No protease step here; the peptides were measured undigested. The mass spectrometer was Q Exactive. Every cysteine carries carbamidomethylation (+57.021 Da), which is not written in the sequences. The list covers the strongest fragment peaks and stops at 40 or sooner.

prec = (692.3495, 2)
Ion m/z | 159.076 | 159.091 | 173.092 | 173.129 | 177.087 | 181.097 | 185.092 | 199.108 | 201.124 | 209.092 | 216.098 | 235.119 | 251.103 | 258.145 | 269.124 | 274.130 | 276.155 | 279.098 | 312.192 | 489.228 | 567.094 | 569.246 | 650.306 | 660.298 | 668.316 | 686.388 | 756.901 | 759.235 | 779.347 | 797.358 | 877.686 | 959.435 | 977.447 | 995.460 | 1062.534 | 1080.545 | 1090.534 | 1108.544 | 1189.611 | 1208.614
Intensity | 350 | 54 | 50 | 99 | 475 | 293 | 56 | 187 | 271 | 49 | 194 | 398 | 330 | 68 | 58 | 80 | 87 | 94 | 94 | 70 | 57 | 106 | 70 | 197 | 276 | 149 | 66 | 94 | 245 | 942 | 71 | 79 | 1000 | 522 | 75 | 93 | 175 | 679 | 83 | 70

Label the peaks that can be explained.
177.087 -> y2 +TG, 276.155 -> y3 +V, 235.119 -> b2 +HP, 569.246 -> b5 +GNY, 668.316 -> b6 +V, 797.358 -> b7 +E, 995.460 -> b9 +PT, 1108.544 -> b10 +I, 159.076 -> y2-H2O, 258.145 -> y3-H2O, 274.130 -> b3-H2O, 650.306 -> b6-H2O, 779.347 -> b7-H2O, 977.447 -> b9-H2O, 489.228 -> b9-H2O++, 1090.534 -> b10-H2O, 1189.611 -> b11-H2O, 1080.545 -> a10, 173.129 -> internal-VT-CO, 181.097 -> internal-PT-H2O, 199.108 -> internal-PT, 201.124 -> internal-VT, 269.124 -> internal-PGN, 312.192 -> internal-PTI, 660.298 -> internal-PGNYVE

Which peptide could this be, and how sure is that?
* HPGNYVEPTIVTG (confidence 0.99)